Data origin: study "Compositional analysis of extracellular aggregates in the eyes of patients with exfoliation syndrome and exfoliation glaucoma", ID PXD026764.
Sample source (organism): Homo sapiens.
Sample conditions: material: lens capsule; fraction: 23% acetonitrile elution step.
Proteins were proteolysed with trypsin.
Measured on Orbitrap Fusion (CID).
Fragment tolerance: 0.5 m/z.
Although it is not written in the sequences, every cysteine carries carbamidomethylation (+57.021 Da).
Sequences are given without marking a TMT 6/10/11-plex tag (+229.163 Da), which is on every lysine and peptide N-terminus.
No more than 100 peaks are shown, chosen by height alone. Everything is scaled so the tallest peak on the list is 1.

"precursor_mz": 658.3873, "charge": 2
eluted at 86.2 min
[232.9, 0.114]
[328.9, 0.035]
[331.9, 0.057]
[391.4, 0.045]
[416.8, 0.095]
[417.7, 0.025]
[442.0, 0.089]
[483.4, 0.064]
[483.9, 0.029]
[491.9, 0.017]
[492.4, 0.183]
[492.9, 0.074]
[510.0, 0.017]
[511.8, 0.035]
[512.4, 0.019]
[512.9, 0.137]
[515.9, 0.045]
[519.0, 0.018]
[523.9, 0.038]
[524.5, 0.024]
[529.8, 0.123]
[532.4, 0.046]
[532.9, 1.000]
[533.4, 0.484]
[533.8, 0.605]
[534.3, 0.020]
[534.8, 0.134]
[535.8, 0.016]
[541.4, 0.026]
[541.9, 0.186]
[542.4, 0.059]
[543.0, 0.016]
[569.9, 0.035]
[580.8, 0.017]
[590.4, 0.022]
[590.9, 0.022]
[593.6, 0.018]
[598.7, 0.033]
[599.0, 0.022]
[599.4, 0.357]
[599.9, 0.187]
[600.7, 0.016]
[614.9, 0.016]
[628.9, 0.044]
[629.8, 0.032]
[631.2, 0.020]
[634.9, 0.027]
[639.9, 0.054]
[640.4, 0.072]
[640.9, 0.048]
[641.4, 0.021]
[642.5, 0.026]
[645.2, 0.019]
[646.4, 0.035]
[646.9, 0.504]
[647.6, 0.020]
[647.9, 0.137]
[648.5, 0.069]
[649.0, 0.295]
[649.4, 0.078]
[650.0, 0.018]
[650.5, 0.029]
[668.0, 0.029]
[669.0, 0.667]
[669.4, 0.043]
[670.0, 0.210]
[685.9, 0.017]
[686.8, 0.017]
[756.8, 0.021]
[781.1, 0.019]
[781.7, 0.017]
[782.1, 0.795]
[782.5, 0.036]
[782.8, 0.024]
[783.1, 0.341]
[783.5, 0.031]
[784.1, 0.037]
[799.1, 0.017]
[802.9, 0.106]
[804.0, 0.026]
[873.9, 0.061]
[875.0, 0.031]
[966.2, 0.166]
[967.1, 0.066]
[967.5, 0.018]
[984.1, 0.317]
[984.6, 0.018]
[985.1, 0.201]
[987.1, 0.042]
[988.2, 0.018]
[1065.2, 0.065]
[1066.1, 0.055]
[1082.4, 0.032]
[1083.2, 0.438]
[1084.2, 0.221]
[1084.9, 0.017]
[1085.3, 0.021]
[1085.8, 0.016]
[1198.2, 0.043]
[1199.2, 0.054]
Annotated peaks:
- y2 +DV, 232.9
- y3 +V, 331.9
- y5 +DS, 533.8
- y6 +L, 646.9
- y8 +GV, 802.9
- y10 +LA, 987.1
- b1 +V, 328.9
- b2 +L, 442.0
- b3 +A, 512.9
- b4 +G, 569.9
- b5 +V, 669.0
- b6 +L, 782.1
- b8 +DS, 984.1
- b9 +V, 1083.2
- b10 +D, 1198.2
- y5-H2O, 515.9
- y6-H2O, 628.9
- b8-H2O, 966.2
- b9-H2O, 1065.2
- a4, 541.9
- parent-H2O 2+, 649.0
- y8 M+1, 804.0
- b8-H2O M+1, 967.1
- y10 M+1, 988.2
- b9-H2O M+1, 1066.1
- b9 M+1, 1084.2
Suggested sequence: VLAGVLDSVDV, medium